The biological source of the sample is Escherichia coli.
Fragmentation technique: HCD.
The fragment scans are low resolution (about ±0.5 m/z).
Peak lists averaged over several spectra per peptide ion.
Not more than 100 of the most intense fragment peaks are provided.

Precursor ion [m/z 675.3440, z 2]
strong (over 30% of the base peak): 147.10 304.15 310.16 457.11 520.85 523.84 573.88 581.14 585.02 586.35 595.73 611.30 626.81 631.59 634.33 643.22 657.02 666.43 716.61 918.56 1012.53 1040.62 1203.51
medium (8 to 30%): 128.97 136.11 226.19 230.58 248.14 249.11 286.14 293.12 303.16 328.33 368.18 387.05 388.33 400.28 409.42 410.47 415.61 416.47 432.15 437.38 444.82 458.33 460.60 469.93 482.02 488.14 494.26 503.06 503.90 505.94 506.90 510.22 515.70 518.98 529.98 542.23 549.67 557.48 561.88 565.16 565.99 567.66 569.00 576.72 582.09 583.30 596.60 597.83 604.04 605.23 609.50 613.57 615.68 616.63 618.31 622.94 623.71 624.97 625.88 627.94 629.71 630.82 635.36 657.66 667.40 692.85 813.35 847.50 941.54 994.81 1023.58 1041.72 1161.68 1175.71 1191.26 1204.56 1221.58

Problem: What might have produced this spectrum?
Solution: TSDQAGRPQVYK - almost certain, 99%

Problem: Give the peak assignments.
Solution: 136.11: immonium Y | 147.10: y1 | 286.14: b3-H2O | 293.12: y2-NH3 | 304.15: b3 | 310.16: y2 | 432.15: b4 | 503.06: b5 | 520.85: b10++ | 523.84: y9++ | 542.23: b6-H2O | 624.97: y11++ | 634.33: y5 | 666.43: parent-H2O++ | 813.35: b8 | 847.50: y7 | 918.56: y8 | 1040.62: b10 | 1041.72: b10 13C | 1161.68: y10 | 1203.51: b11 | 1204.56: b11 13C

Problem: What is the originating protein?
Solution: Tol-Pal system protein TolB (tolB, P0A855), residues 305 to 316.

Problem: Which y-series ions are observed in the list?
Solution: y1, y2, y5, y7, y8, y9, y10 and y11.